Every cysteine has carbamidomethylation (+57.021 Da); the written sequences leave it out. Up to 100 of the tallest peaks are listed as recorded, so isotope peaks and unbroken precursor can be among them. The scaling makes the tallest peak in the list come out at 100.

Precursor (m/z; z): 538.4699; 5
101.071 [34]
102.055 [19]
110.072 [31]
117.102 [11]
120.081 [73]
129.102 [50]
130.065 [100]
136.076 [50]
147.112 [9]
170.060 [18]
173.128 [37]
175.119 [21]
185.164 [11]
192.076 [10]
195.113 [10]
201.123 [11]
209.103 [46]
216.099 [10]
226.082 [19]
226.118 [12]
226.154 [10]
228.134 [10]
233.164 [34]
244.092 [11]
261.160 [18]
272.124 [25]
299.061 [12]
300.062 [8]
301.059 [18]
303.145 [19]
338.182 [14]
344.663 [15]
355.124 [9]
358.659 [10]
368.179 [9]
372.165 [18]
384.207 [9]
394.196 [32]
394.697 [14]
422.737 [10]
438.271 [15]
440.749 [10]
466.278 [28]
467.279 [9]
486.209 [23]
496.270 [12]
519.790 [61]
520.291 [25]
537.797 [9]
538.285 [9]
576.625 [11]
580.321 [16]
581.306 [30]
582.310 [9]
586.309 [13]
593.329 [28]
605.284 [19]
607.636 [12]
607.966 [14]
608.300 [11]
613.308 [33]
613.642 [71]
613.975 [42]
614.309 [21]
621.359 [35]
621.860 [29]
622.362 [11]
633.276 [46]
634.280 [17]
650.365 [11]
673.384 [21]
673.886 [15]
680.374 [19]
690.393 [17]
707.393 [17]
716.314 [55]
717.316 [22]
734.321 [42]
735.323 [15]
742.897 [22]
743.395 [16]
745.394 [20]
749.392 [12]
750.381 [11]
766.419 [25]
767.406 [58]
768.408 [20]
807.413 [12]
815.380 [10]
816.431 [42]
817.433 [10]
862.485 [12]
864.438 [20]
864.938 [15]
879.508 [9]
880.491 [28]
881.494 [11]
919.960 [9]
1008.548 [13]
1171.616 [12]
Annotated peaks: 175.119: y1 | 338.182: y2 | 466.278: y3 | 581.306: y4 | 680.374: y5 | 767.406: y6 | 384.207: y6++ | 880.491: y7 | 440.749: y7++ | 1008.548: y8 | 1171.616: y9 | 586.309: y9++ | 650.365: y10++ | 742.897: y12++ | 807.413: y13++ | 864.438: y14++ | 576.625: y14+++ | 209.103: b2 | 372.165: b3 | 486.209: b5 | 633.276: b6 | 734.321: b7 | 749.392: y6-H2O | 750.381: y6-NH3 | 862.485: y7-H2O | 496.270: y8-NH3++ | 919.960: y15-NH3++ | 716.314: b7-H2O | 358.659: b7-H2O++ | 815.380: b8-H2O | 605.284: a6 | 173.128: int TV-CO | 201.123: int TV | 216.099: int NE-CO | 226.082: int NE-H2O | 228.134: int VQ | 244.092: int NE | 101.071: immonium Q | 102.055: immonium E | 110.072: immonium H | 120.081: immonium F | 136.076: immonium Y | 467.279: y3 M+1 | 582.310: y4 M+1 | 634.280: b6 M+1 | 717.316: b7-H2O M+1 | 735.323: b7 M+1 | 743.395: y12++ M+1 | 768.408: y6 M+1 | 864.938: y14++ M+1 | 881.494: y7 M+1
Proposed peptide: AHYGGFTVQNEANKYQISVN(deam)KYR
Conf.: near certain
Modified residues: deamidation on N20; Chemical formula: C120H178N34O37; Calculated mass: 2687.3092 Da; Bond coverage: 18 of 22; Source protein: Fibrinogen beta chain (FGB, P02675); Protein's organism: Homo sapiens; Residues the ladder does not order: A1-H2, V8-Q9, A12-N13

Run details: Sample organism: Homo sapiens. Sample details: material: ejaculated spermatozoa. The enzyme used for digestion was trypsin. The peptide ions were fragmented by HCD.